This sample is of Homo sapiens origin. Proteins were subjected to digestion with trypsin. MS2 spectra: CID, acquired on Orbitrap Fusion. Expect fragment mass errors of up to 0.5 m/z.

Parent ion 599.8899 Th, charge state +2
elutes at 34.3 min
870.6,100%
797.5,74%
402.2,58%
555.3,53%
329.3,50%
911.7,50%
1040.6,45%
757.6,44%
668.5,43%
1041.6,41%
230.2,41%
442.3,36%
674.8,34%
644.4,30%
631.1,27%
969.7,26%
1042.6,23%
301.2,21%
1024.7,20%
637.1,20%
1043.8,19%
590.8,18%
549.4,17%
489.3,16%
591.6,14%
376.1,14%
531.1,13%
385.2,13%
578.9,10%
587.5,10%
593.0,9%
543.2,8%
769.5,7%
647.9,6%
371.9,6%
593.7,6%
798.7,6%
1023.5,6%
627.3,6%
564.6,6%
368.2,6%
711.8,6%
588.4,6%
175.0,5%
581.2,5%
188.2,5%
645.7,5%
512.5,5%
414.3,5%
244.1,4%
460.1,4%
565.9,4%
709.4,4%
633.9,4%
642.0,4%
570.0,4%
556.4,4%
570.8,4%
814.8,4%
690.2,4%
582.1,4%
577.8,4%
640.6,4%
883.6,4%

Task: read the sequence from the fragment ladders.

The precursor ion (m/z 599.8899, charge 2+) has a neutral mass of 1197.765 Da.

In the y series, reading runs from the C-terminus and begins at water plus a proton (19.018):
y 402.2: +383.2 = an unassigned stretch
y 644.4: +242.2 = a gap that could be E + L/I, or N + Q
y 757.6: +113.2 = L/I
y 870.6: +113.0 = L/I
Gap between the last y ion and the whole peptide (MH+): 328.2 = V with the terminal +229.16

b ladder from the N-terminus, baseline proton = 1.007:
b1 329.3: +328.3 = V with the terminal +229.16
b2 442.3: +113.0 = L/I
b3 555.3: +113.0 = L/I
b4 668.5: +113.2 = L/I
b5 797.5: +129.0 = E
b6 911.7: +114.2 = N
b7 1024.7: +113.0 = L/I
Spacing between the final b ion and MH+ minus water: 156.1 = R

Peptide matched to the spectrum: [+229.1629]-VILLENLR, computed mass 1197.765 Da. The steps do not tell L from I, so the letters chosen there are not shown by the ladders.

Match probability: 99%
Fragment annotation: {"301.2": "a1", "329.3": "b1", "385.2": "y3-NH3", "402.2": "y3", "414.3": "a2", "442.3": "b2", "555.3": "b3", "556.4": "b3 isotope", "590.8": "precursor-H2O++", "627.3": "y5-NH3", "640.6": "a4", "644.4": "y5", "668.5": "b4", "757.6": "y6", "797.5": "b5", "870.6": "y7", "883.6": "a6", "911.7": "b6", "1024.7": "b7"}